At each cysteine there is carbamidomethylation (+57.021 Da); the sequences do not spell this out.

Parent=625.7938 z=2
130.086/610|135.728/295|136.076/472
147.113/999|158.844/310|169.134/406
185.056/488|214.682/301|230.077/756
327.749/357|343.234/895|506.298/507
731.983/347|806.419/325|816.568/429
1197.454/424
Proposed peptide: DNTNYHYPVK
How sure: very strong
Error: +0.2 ppm; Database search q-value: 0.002; Residues whose order the peaks leave open: D1-N2, T3-N4, Y5-H6, P8-V9
Fragment annotation: y1 147.11 | y3 343.23 | y4 506.30 | y6 806.42 | b2 230.08 | y1-NH3 130.09 | Imm-Y 136.08

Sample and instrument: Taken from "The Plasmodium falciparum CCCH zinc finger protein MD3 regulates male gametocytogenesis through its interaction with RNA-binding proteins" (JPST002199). Sample conditions: organism: Plasmodium falciparum. The peptides come from proteins digested with trypsin. Peptides were fragmented with HCD.